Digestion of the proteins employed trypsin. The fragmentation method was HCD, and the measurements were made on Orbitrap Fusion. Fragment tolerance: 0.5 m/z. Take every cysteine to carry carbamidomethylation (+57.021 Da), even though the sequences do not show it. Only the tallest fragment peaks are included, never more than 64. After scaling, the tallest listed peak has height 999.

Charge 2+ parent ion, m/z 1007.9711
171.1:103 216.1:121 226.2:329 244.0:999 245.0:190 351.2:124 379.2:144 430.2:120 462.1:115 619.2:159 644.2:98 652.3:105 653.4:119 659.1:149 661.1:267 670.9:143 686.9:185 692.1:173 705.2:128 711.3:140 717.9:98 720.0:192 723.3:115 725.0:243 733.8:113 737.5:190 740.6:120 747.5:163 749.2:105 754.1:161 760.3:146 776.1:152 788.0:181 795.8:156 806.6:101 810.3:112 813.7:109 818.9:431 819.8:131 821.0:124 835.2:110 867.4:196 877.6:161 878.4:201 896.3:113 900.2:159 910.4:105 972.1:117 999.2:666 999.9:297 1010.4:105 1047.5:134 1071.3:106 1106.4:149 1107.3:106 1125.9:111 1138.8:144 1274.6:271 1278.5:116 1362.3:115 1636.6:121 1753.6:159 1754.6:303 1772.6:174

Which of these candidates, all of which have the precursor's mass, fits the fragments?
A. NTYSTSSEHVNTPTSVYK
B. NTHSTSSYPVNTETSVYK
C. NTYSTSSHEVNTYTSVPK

Which one? C, NTYSTSSHEVNTYTSVPK. Matches among the b and y ions: 11 for A, 6 for B and 13 for C.

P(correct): 99%
Fragment matches:
m/z 244.0: y(2)
m/z 430.2: y(4)
m/z 1274.6: y(11)
m/z 725.0: y(13)++
m/z 1636.6: y(15)
m/z 818.9: y(15)++
m/z 216.1: b(2)
m/z 379.2: b(3)
m/z 878.4: b(8)
m/z 1106.4: b(10)
m/z 226.2: y(2)-H2O
m/z 723.3: b(7)-H2O
m/z 351.2: a(3)
m/z 999.2: parent-H2O++
m/z 1107.3: b(10) isotope